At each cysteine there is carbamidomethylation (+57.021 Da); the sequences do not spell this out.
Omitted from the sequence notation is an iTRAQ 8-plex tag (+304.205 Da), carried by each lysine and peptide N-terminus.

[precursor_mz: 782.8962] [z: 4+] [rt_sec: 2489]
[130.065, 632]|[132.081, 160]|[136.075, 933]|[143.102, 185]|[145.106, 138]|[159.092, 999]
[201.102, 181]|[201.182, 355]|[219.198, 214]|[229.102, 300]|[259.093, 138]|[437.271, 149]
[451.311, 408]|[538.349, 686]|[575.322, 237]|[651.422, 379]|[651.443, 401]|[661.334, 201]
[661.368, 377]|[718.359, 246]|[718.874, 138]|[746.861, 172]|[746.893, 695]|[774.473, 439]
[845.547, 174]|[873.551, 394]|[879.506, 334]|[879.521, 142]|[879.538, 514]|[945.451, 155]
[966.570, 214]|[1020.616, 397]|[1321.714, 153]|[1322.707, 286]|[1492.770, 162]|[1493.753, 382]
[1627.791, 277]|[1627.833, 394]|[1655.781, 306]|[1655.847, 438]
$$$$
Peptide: RAEIVFEGDGGGYYAWSSPMLSK, probability 0.99
Mods: only the fixed ones; Theoretical neutral mass: 3127.5898 Da; Precursor error: -10.9 ppm; Explained intensity: 60%; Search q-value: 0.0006; Species: Arachis hypogaea; Neutral mass: 3127.556 Da
Interpreted peaks: Y immonium 136.075, W immonium 159.092, internal PM 229.102, b5^2 437.271, y1 451.311, y2 538.349, b7^2 575.322, y3 651.443, b9^2 661.368, b12^2 746.893, b4 774.473, a5 845.547, b5 873.551, y5 879.521, y6 966.570, b6 1020.616, b9 1321.714, b12 1492.770, a13 1627.833, b13 1655.847

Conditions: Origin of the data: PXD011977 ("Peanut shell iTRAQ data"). The sample was prepared from Arachis hypogaea. Digestion of the proteins employed trypsin. Instrument of acquisition: TripleTOF 5600.